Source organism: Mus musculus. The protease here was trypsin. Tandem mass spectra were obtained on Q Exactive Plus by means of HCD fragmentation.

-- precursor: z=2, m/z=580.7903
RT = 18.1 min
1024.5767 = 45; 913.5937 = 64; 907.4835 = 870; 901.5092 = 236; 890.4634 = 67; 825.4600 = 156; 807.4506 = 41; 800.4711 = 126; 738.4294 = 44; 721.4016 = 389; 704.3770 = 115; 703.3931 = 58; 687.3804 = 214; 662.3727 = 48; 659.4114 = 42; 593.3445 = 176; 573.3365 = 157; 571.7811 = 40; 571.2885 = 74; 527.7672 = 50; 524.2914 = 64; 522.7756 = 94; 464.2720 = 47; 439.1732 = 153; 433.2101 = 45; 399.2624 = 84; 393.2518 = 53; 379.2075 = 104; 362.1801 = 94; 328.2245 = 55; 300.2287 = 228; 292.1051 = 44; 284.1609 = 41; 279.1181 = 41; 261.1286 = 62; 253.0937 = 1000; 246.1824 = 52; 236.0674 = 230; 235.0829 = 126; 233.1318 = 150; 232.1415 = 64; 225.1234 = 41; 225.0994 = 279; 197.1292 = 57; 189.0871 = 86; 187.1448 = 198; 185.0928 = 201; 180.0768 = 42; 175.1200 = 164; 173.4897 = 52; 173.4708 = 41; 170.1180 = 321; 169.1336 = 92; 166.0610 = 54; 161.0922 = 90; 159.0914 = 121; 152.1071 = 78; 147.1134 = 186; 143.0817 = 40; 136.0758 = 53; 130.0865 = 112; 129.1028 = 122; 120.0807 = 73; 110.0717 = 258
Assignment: TSM[Oxidation]SK[hydroxyisobutyryl]MFVK (highly likely)
Mods: oxidation on M3 and hydroxyisobutyrylation on K5 | Chemical formula: C50H85N11O16S2 | Calculated monoisotopic mass: 1159.5617 Da | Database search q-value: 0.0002 | Organism: Mus musculus | Stretches of unproven order: T1-S2
Peak identities:
1024.5767 = 45 "?"; 913.5937 = 64 "?"; 907.4835 = 870 "?"; 901.5092 = 236 "?"; 890.4634 = 67 "?"; 825.4600 = 156 "y6"; 807.4506 = 41 "y6-H2O"; 800.4711 = 126 "?"; 738.4294 = 44 "y5"; 721.4016 = 389 "y5-NH3"; 704.3770 = 115 "?"; 703.3931 = 58 "?"; 687.3804 = 214 "?"; 662.3727 = 48 "?"; 659.4114 = 42 "?"; 593.3445 = 176 "?"; 573.3365 = 157 "?"; 571.7811 = 40 "p-H2O^2"; 571.2885 = 74 "?"; 527.7672 = 50 "?"; 524.2914 = 64 "y4"; 522.7756 = 94 "?"; 464.2720 = 47 "?"; 439.1732 = 153 "?"; 433.2101 = 45 "?"; 399.2624 = 84 "?"; 393.2518 = 53 "y3"; 379.2075 = 104 "?"; 362.1801 = 94 "?"; 328.2245 = 55 "?"; 300.2287 = 228 "?"; 292.1051 = 44 "?"; 284.1609 = 41 "?"; 279.1181 = 41 "?"; 261.1286 = 62 "?"; 253.0937 = 1000 "?"; 246.1824 = 52 "y2"; 236.0674 = 230 "?"; 235.0829 = 126 "?"; 233.1318 = 150 "?"; 232.1415 = 64 "?"; 225.1234 = 41 "?"; 225.0994 = 279 "?"; 197.1292 = 57 "?"; 189.0871 = 86 "b2"; 187.1448 = 198 "?"; 185.0928 = 201 "?"; 180.0768 = 42 "?"; 175.1200 = 164 "?"; 173.4897 = 52 "?"; 173.4708 = 41 "?"; 170.1180 = 321 "?"; 169.1336 = 92 "?"; 166.0610 = 54 "?"; 161.0922 = 90 "a2"; 159.0914 = 121 "?"; 152.1071 = 78 "?"; 147.1134 = 186 "y1"; 143.0817 = 40 "?"; 136.0758 = 53 "?"; 130.0865 = 112 "y1-NH3"; 129.1028 = 122 "y1-H2O"; 120.0807 = 73 "Imm-F"; 110.0717 = 258 "?"